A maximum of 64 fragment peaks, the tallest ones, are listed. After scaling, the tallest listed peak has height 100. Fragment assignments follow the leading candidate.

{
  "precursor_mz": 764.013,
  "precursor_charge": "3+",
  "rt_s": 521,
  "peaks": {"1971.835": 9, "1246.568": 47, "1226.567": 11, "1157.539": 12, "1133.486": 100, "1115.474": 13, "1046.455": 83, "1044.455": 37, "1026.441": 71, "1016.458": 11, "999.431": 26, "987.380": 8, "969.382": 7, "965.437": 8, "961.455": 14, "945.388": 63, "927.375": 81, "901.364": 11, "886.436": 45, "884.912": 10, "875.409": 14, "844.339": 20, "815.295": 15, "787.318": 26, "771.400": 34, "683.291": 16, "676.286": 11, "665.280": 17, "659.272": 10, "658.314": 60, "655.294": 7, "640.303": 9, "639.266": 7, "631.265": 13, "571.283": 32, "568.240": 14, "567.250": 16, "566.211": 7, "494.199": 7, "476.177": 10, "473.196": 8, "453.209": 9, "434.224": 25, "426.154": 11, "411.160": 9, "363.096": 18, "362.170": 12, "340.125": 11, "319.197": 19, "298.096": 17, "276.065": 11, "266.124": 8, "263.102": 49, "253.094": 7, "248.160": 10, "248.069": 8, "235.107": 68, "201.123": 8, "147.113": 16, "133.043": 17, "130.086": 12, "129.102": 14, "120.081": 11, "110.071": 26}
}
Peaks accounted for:
- y1, 147.113
- y2, 248.160
- y3, 319.197
- y4, 434.224
- y5, 571.283
- y6, 658.314
- y7, 771.400
- y9, 1046.455
- y10, 1133.486
- y10^2, 567.250
- y11, 1246.568
- y16^2, 884.912
- b2, 263.102
- b3, 362.170
- b6, 787.318
- b7, 844.339
- b8, 945.388
- b8^2, 473.196
- b9, 1044.455
- b10, 1157.539
- b17, 1971.835
- y1-18, 129.102
- y1-17, 130.086
- y6-18, 640.303
- y10-18, 1115.474
- b8-18, 927.375
- b9-18, 1026.441
- b11-18, 1226.567
- a2, 235.107
- a9, 1016.458
- internal-TV, 201.123
- internal-SC[Carbamidomethyl], 248.069
- internal-HD, 253.094
- internal-HQ, 266.124
- internal-C[Carbamidomethyl]D, 276.065
- internal-C[Carbamidomethyl]H, 298.096
- internal-SHD, 340.125
- internal-SC[Carbamidomethyl]D, 363.096
- internal-SHDA, 411.160
- internal-C[Carbamidomethyl]HQ, 426.154
- internal-DISH, 453.209
- internal-LSC[Carbamidomethyl]D, 476.177
- immonium H, 110.071
- immonium F, 120.081
- immonium C(cam), 133.043
What it could be:
#1 DFVC[Carbamidomethyl]HQGTVLSC[Carbamidomethyl]DISHDATK: near certain, 99%
Chemical formula: C95H148N28O34S2
Calculated monoisotopic mass: 2289.0154 Da
Matched intensity: 82%
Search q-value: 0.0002

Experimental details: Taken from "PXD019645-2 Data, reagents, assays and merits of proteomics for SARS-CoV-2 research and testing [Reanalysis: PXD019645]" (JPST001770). The protein sample was treated with trypsin for digestion. Tandem mass spectra were obtained on Orbitrap Fusion Lumos.